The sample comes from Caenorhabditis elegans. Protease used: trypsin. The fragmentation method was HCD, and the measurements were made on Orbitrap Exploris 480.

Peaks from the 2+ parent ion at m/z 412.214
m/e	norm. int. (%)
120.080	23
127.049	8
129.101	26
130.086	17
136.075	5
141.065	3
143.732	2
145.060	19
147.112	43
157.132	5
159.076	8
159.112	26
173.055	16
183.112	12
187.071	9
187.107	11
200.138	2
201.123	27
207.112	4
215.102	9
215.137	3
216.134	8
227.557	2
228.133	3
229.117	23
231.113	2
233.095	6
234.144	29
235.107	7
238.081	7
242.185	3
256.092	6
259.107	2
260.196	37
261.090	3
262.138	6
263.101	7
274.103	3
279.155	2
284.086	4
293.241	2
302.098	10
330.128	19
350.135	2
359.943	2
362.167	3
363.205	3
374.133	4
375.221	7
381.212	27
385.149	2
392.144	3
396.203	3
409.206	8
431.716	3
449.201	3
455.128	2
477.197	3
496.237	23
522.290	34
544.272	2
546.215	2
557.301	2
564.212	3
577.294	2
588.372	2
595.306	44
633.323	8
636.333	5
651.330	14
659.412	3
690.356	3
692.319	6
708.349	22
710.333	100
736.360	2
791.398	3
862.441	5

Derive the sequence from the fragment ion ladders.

The precursor ion (m/z 412.214, charge 2+) has a neutral mass of 822.413 Da.

Starting from water plus a proton (19.018), the y series reads from the C-terminus:
y1 147.112: +128.094 = K
y2 234.144: +87.032 = S
y3 381.212: +147.068 = F
y4 496.237: +115.025 = D
y5 595.306: +99.069 = V
y6 710.333: +115.027 = D
Whole peptide (MH+) minus the last y ion: 113.09 = L/I

Spectrum assigned to IDVDFSK (calc. 822.412 Da). The mass differences alone cannot distinguish L from I.

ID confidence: 99%
Assigned peaks: 120.080: immonium F, 129.101: y(1)-H2O, 130.086: y(1)-NH3, 147.112: y(1), 187.107: DV-CO internal, 201.123: a(2), 207.112: FS-CO internal, 215.102: DV internal, 216.134: y(2)-H2O, 229.117: b(2), 234.144: y(2), 235.107: FS internal, 263.101: DF internal, 330.128: DVD internal, 350.135: DFS internal, 362.167: VDF internal, 363.205: y(3)-H2O, 381.212: y(3), 449.201: VDFS internal, 477.197: DVDF internal, 496.237: y(4), 577.294: y(5)-H2O, 595.306: y(5), 692.319: y(6)-H2O, 710.333: y(6)